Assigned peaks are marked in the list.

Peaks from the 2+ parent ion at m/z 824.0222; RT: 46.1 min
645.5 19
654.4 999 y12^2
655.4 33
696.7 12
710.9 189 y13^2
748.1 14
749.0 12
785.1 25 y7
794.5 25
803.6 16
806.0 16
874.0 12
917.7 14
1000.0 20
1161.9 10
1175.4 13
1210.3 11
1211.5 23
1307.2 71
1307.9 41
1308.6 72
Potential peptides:
- IILPPLTNQAVNLIK, strong, 90%
Chemical formula: C77H135N19O20 | Calculated mass: 1646.0131 Da | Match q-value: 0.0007 | Precursor neutral mass: 1646.030 Da

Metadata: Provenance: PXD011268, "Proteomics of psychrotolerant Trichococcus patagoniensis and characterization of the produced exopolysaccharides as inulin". Biological source: Trichococcus patagoniensis. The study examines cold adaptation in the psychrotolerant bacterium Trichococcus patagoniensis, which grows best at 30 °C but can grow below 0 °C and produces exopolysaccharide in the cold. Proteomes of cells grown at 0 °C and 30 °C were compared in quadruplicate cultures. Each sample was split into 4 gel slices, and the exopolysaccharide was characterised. The sample: strain: DSM 18806T; material: cells; treatment: growth at 0 °C; extract: French press lysate, in-gel tryptic digest; fraction: gel slice d. Digestion protease: trypsin. Fragment spectra were generated by CID and measured on LTQ Orbitrap. Fragment tolerance: 0.5 m/z.